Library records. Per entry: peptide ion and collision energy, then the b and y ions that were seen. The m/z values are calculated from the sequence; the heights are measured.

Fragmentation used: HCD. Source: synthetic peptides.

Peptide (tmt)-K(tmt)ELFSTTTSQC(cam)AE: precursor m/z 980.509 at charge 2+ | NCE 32
148.060 8 "y1" | 219.098 19 "y2" |
379.128 67 "y3" | 507.187 10 "y4" |
582.855 42 "b6^2" | 587.428 27 "b1" |
594.219 6 "y5" | 633.379 70 "b7^2" |
683.903 77 "b8^2" | 695.266 4 "y6" |
716.471 32 "b2" | 727.419 72 "b9^2" |
791.448 100 "b10^2" | 796.314 2 "y7" |
829.555 31 "b3" | 871.463 59 "b11^2" |
906.982 26 "b12^2" | 976.623 34 "b4" |
984.394 2 "y9" | 1063.655 20 "b5" |
1164.703 17 "b6" | 1265.751 20 "b7" |
1366.798 16 "b8" | 1453.830 13 "b9" |
1581.889 10 "b10"

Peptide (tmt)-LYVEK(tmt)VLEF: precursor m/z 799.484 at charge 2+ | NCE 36
295.129 1 "y2" | 343.254 65 "b1" |
506.318 53 "b2" | 546.347 77 "b5^2" |
595.881 100 "b6^2" | 605.386 32 "b3" |
652.423 76 "b7^2" | 716.944 86 "b8^2" |
734.429 40 "b4" | 864.539 22 "y5" |
993.582 20 "y6" | 1091.687 6 "b5" |
1092.650 19 "y7" | 1190.755 3 "b6" |
1255.714 31 "y8" | 1303.839 1 "b7"

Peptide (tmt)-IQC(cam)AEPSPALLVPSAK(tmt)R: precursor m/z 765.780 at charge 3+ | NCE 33
175.119 10 "y1" | 343.254 19 "b1" |
394.253 21 "y5^2" | 443.787 9 "y6^2" |
471.313 15 "b2" | 500.329 5 "y7^2" |
532.377 1 "y2" | 556.871 5 "y8^2" |
631.344 14 "b3" | 640.916 20 "y10^2" |
684.432 3 "y11^2" | 690.446 3 "y4" |
702.381 23 "b4" | 732.959 22 "y12^2" |
787.499 100 "y5" | 797.480 3 "y13^2" |
831.423 92 "b5" | 832.998 3 "y14^2" |
886.567 28 "y6" | 913.014 3 "y15^2" |
928.476 2 "b6" | 977.043 7 "y16^2" |
999.651 23 "y7" | 1015.508 39 "b7" |
1061.111 3 "b16^2" | 1112.735 8 "y8" |
1183.598 19 "b9" | 1280.825 17 "y10" |
1296.682 10 "b10" | 1367.857 4 "y11" |
1409.766 6 "b11" | 1464.910 20 "y12" |
1508.834 5 "b12" | 1593.953 4 "y13" |
1664.990 2 "y14"

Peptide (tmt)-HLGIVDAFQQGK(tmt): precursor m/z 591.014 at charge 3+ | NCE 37
217.152 2 "y2^2" | 269.171 14 "b3^2" |
281.182 2 "y3^2" | 325.713 26 "b4^2" |
367.229 16 "b1" | 375.247 6 "b5^2" |
376.276 17 "y1" | 432.761 100 "b6^2" |
433.297 63 "y2" | 468.279 22 "b7^2" |
480.313 12 "b2" | 537.335 37 "b3" |
561.356 54 "y3" | 650.419 29 "b4" |
689.414 21 "y4" | 749.487 9 "b5" |
836.483 7 "y5" | 864.514 32 "b6" |
907.520 3 "y6" | 935.551 25 "b7" |
1022.547 4 "y7" | 1082.620 9 "b8" |
1210.678 2 "b9"

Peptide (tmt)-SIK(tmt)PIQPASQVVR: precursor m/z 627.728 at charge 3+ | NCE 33
175.119 28 "y1" | 317.202 9 "b1" |
373.256 3 "y3" | 378.722 2 "y7^2" |
394.276 49 "b3^2" | 430.286 8 "b2" |
442.802 4 "b4^2" | 499.344 36 "b5^2" |
501.314 2 "y4" | 563.373 100 "b6^2" |
588.346 6 "y5" | 647.418 15 "b8^2" |
659.383 4 "y6" | 690.934 10 "b9^2" |
726.448 9 "y11^2" | 754.964 18 "b10^2" |
756.436 51 "y7" | 782.990 3 "y12^2" |
787.544 6 "b3" | 804.498 14 "b11^2" |
854.032 10 "b12^2" | 884.495 10 "y8" |
1094.632 20 "y10" | 1125.740 3 "b6"

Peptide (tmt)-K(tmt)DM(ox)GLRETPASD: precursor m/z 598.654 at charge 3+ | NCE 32
134.045 9 "y1" | 221.077 32 "y2" |
294.218 6 "b1^2" | 351.731 100 "b2^2" |
389.167 15 "y4" | 425.249 4 "b3^2" |
490.214 2 "y5" | 510.302 4 "b5^2" |
588.352 2 "b6^2" | 652.873 4 "b7^2" |
702.455 2 "b2" | 703.397 6 "b8^2" |
787.442 35 "b10^2" | 830.958 4 "b11^2" |
945.464 2 "y9" | 1092.499 12 "y10"

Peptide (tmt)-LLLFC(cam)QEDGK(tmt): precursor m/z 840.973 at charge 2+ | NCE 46
343.254 100 "b1" | 376.276 7 "y1" |
433.297 35 "y2" | 456.338 63 "b2" |
548.324 6 "y3" | 569.422 22 "b3" |
677.367 3 "y4" | 716.491 5 "b4" |
805.425 1 "y5" | 876.521 1 "b5" |
965.456 2 "y6"

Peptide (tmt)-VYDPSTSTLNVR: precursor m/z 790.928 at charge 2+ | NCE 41
175.119 31 "y1" | 274.187 6 "y2" |
329.239 33 "b1" | 388.230 3 "y3" |
492.302 13 "b2" | 501.314 8 "y4" |
602.362 4 "y5" | 607.329 65 "b3" |
689.394 8 "y6" | 704.382 2 "b4" |
790.442 6 "y7" | 791.414 11 "b5" |
877.474 3 "y8" | 892.461 6 "b6" |
974.527 100 "y9" | 979.493 3 "b7" |
1080.541 2 "b8" | 1089.553 1 "y10" |
1252.617 3 "y11"

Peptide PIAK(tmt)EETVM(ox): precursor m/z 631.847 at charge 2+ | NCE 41
166.053 100 "y1" | 211.144 50 "b2" |
265.122 26 "y2" | 282.181 15 "b3" |
320.223 39 "b4^2" | 366.169 2 "y3" |
384.744 19 "b5^2" | 449.266 11 "b6^2" |
499.790 7 "b7^2" | 639.439 35 "b4" |
768.482 31 "b5" | 897.524 39 "b6" |
998.572 17 "b7" | 1052.550 4 "y7"

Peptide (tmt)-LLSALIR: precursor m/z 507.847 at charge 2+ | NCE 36
175.119 88 "y1" | 288.203 5 "y2" |
343.254 26 "b1" | 401.287 2 "y3" |
456.338 14 "b2" | 472.324 5 "y4" |
543.370 23 "b3" | 559.356 18 "y5" |
614.407 96 "b4" | 672.440 40 "y6" |
727.492 100 "b5" | 840.576 18 "b6"

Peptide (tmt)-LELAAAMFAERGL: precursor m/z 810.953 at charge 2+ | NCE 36
132.102 2 "y1" | 189.123 5 "y2" |
343.254 63 "b1" | 345.224 39 "y3" |
472.297 100 "b2" | 474.267 5 "y4" |
545.304 8 "y5" | 585.381 46 "b3" |
656.418 50 "b4" | 692.373 8 "y6" |
716.895 40 "b11^2" | 727.455 52 "b5" |
745.405 9 "b12^2" | 798.492 82 "b6" |
823.413 14 "y7" | 894.450 17 "y8" |
929.533 58 "b7" | 965.487 36 "y9" |
1036.524 46 "y10" | 1076.601 17 "b8" |
1147.638 11 "b9" | 1149.609 49 "y11" |
1276.681 6 "b10" | 1278.651 52 "y12"

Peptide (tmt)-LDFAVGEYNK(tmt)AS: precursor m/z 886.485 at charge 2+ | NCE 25
343.254 13 "b1" | 458.281 41 "b2" |
534.345 6 "y3" | 605.350 13 "b3" |
648.388 6 "y4" | 676.387 16 "b4" |
775.455 26 "b5" | 798.445 28 "b10^2" |
811.451 12 "y5" | 832.477 5 "b6" |
833.964 100 "b11^2" | 940.494 4 "y6" |
961.519 8 "b7" | 997.515 28 "y7" |
1096.584 8 "y8" | 1314.689 16 "y10" |
1429.716 4 "y11"

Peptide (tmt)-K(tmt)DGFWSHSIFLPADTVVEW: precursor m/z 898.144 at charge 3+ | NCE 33
205.097 11 "y1" | 334.140 4 "y2" |
351.731 3 "b2^2" | 433.208 1 "y3" |
587.428 1 "b1" | 590.332 2 "b6^2" |
658.861 11 "b7^2" | 702.377 21 "b8^2" |
758.919 26 "b9^2" | 832.453 69 "b10^2" |
888.995 100 "b11^2" | 916.441 1 "y8" |
937.522 2 "b12^2" | 973.040 4 "b13^2" |
1030.554 10 "b14^2" | 1081.078 7 "b15^2" |
1092.624 1 "b5" | 1130.612 4 "b16^2" |
1179.656 1 "b6" | 1180.146 3 "b17^2" |
1316.715 1 "b7" | 1776.984 2 "b11"

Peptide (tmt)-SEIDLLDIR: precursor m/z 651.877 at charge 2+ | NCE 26
175.119 5 "y1" | 288.203 100 "y2" |
446.245 3 "b2" | 559.329 1 "b3" |
629.398 13 "y5" | 674.356 19 "b4" |
787.440 3 "b5" | 857.509 2 "y7" |
900.524 3 "b6" | 1015.551 79 "b7" |
1128.635 2 "b8"